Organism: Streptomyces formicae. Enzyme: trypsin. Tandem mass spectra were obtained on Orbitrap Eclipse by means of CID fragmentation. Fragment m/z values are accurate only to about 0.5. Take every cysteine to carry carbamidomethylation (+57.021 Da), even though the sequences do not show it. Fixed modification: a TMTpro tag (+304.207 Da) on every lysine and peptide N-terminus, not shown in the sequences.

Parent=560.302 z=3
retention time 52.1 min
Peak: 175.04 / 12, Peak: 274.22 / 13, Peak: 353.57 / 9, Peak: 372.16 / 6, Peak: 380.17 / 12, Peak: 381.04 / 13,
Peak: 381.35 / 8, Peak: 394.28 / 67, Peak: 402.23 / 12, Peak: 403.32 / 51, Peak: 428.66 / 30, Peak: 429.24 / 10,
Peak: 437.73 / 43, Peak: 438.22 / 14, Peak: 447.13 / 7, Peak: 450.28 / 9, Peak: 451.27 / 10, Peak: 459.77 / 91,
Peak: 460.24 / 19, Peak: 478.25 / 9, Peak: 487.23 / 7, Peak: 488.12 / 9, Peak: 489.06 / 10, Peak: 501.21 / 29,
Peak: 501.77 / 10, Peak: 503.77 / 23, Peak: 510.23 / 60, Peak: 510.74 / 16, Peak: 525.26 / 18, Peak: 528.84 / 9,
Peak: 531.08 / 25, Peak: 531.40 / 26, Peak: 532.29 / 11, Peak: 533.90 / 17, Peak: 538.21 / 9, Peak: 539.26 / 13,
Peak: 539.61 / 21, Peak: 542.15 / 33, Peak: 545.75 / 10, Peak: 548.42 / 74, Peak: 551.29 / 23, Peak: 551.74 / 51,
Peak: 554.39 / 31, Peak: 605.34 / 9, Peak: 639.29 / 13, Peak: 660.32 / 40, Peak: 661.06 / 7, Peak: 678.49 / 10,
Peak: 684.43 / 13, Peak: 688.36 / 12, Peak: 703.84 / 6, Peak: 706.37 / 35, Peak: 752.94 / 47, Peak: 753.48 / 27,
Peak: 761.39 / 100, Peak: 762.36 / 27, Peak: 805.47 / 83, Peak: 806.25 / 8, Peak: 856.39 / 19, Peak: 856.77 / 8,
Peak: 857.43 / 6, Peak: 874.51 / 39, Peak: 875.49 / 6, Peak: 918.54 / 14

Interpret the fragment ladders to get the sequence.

The precursor ion (m/z 560.302, charge 3+) has a neutral mass of 1677.884 Da.

y ions read from the C-terminal end; the starting point is water plus a proton (19.018):
y1 175.04: +156.02 = R
y2 274.22: +99.18 = V
y3 402.23: +128.01 = Q
y4 531.40: +129.17 = E
y5 660.32: +128.92 = E
y6 761.39: +101.07 = T
y7 874.51: +113.12 = L/I
Going from the last y ion to the whole peptide (MH+): 804.38 = a gap of unknown composition

Reading the b ions from the N-terminus, with a proton (1.007) as the start:
b ion 605.34: +604.33 = a gap, perhaps H + Y, or N + W, after taking off the terminal +304.21
b ion 706.37: +101.03 = T
b ion 805.47: +99.10 = V
b ion 918.54: +113.07 = L/I

Putting the steps together: {604.33}TVLTEEQVR. This is not a full sequence. Mass does not tell L from I, so L stands for either.

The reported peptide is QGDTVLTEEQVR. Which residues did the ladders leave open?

The gap of 604.33 is [TMTpro]-QGD, calculated 604.314.
Calculated mass 1677.886 Da; observed 1677.884 Da.

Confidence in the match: 99%
Marked peaks: 761.39: y6, 459.77: b6²⁺, 805.47: b5, 510.23: b7²⁺, 752.94: b11²⁺, 437.73: y7²⁺, 660.32: y5, 874.51: y7, 706.37: b4, 554.39: prec-H2O³⁺, 762.36: y6 iso1, 531.40: y4, 918.54: b6, 274.22: y2, 639.29: b9²⁺, 688.36: b4-H2O, 402.23: y3, 175.04: y1, 532.29: y4 iso1, 605.34: b3, 487.23: y8²⁺, 703.84: b10²⁺, 875.49: y7 iso1, 372.16: y6-H2O²⁺